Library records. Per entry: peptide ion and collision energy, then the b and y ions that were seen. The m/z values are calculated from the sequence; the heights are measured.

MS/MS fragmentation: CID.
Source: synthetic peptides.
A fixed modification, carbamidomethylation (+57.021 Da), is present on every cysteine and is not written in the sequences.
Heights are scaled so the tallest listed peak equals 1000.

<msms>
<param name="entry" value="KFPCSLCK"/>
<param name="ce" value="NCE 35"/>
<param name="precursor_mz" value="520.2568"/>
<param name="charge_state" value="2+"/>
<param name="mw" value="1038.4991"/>
<mz>147.113 254.133 267.131 276.171 307.143 334.149 367.189 382.675 420.228 456.209 507.260 533.254 620.286 667.290 733.370 764.343 893.401 911.411</mz>
<intensity>1 1 1 154 19 3 2 78 7 133 19 4 4 24 19 1000 50 336</intensity>
<annotation>"y1" "y4 2+" "b4 2+" "b2" "y2" "y5 2+" "b6 2+" "y6 2+" "y3" "y7 2+" "y4" "b4" "b5" "y5" "b6" "y6" "b7" "y7"</annotation>
</msms>

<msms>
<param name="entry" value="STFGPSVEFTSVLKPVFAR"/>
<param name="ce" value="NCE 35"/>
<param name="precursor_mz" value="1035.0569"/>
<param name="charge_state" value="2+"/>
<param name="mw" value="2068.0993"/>
<mz>336.155 393.177 393.224 490.230 492.293 508.816 559.340 577.262 589.346 632.874 676.330 697.396 717.441 746.930 789.414 790.446 805.373 830.525 838.948 838.972 867.483 912.483 929.593 941.017 948.001 952.441 991.541 1016.625 1053.489 1117.673 1140.521 1239.589 1264.741 1352.673 1393.784 1480.768 1492.852 1577.821 1579.884 1676.889 1676.937 1733.958 1823.958 1881.027 1894.995</mz>
<intensity>1 47 47 8 18 5 22 12 1000 19 24 43 411 28 5 11 34 473 428 428 564 6 149 573 4 24 47 326 20 359 14 43 448 65 682 67 92 8 35 97 97 28 17 5 24</intensity>
<annotation>"b3" "b4" "y3" "b5" "y4" "y9 2+" "y10 2+" "b6" "y5" "y11 2+" "b7" "y12 2+" "y6" "y13 2+" "b15 2+" "y14 2+" "b8" "y7" "b16 2+" "y15 2+" "y16 2+" "b17 2+" "y8" "y17 2+" "b18 2+" "b9" "y18 2+" "y9" "b10" "y10" "b11" "b12" "y11" "b13" "y12" "b14" "y13" "b15" "y14" "b16" "y15" "y16" "b17" "y17" "b18"</annotation>
</msms>

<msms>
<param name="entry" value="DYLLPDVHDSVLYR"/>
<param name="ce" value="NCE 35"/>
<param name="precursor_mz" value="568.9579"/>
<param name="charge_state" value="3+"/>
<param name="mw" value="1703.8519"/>
<mz>175.119 226.137 279.098 319.187 338.182 392.182 445.230 451.266 477.240 505.266 550.335 552.278 578.269 600.804 602.318 627.804 637.367 657.346 684.346 713.888 717.345 752.394 765.877 795.420 889.453 953.473 988.521 1068.500 1254.600</mz>
<intensity>21 13 179 4 53 236 22 39 69 252 117 328 52 1000 163 17 25 580 16 977 30 805 52 41 1 10 1 1 5</intensity>
<annotation>"y1" "y3 2+" "b2" "y5 2+" "y2" "b3" "y7 2+" "y3" "b8 2+" "b4" "y4" "y9 2+" "b10 2+" "y10 2+" "b5" "b11 2+" "y5" "y11 2+" "b12 2+" "y12 2+" "b6" "y6" "b13 2+" "y13 2+" "y7" "b8" "y8" "b9" "b11"</annotation>
</msms>

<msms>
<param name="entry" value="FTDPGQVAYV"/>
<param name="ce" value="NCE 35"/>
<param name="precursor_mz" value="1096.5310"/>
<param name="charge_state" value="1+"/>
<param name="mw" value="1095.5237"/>
<mz>352.187 364.150 451.255 461.203 518.225 579.314 636.335 646.283 733.388 745.352 816.389 848.415 949.463 979.452</mz>
<intensity>1 4 3 1 3 7 2 104 429 512 581 109 1 1000</intensity>
<annotation>"y3" "b3" "y4" "b4" "b5" "y5" "y6" "b6" "y7" "b7" "b8" "y8" "y9" "b9"</annotation>
</msms>

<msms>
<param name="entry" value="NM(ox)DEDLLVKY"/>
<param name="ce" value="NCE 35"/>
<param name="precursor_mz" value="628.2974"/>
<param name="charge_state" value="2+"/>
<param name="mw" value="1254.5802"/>
<mz>182.081 262.086 310.176 318.210 377.113 409.245 440.245 497.758 506.155 522.329 537.760 571.276 621.182 635.413 734.266 750.440 847.350 879.482 946.419 994.509 1074.514 1141.545</mz>
<intensity>27 139 938 1 34 253 1 8 56 205 107 195 33 48 94 94 230 83 1000 437 40 11</intensity>
<annotation>"y1" "b2" "y2" "y5 2+" "b3" "y3" "y7 2+" "y8 2+" "b4" "y4" "b9 2+" "y9 2+" "b5" "y5" "b6" "y6" "b7" "y7" "b8" "y8" "b9" "y9"</annotation>
</msms>

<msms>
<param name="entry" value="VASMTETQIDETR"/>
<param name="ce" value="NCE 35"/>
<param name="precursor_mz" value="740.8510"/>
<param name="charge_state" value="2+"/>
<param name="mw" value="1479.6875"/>
<mz>258.145 276.167 381.193 389.185 405.209 490.233 496.238 520.236 546.762 612.282 619.276 633.320 655.798 691.317 720.323 761.379 848.382 862.427 961.466 991.469 1076.493 1092.517 1205.535 1223.557 1306.583 1310.589 1381.626</mz>
<intensity>95 258 2 55 254 76 6 919 74 119 217 696 706 106 101 480 267 1000 385 690 216 816 181 133 79 150 10</intensity>
<annotation>"b3" "y2" "y6 2+" "b4" "y3" "b5" "y8 2+" "y4" "y9 2+" "y10 2+" "b6" "y5" "y11 2+" "y12 2+" "b7" "y6" "b8" "y7" "b9" "y8" "b10" "y9" "b11" "y10" "b12" "y11" "y12"</annotation>
</msms>

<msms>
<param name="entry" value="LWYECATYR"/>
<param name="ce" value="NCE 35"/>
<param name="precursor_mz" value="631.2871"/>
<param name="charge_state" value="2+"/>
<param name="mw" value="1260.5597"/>
<mz>300.171 335.652 338.182 400.174 439.230 463.234 481.705 510.267 574.745 592.277 670.298 752.307 799.340 823.344 924.392 962.404 1087.455 1148.483</mz>
<intensity>313 1 48 1 70 62 44 47 77 61 149 21 220 41 27 1000 14 12</intensity>
<annotation>"b2" "y5 2+" "y2" "y6 2+" "y3" "b3" "y7 2+" "y4" "y8 2+" "b4" "y5" "b5" "y6" "b6" "b7" "y7" "b8" "y8"</annotation>
</msms>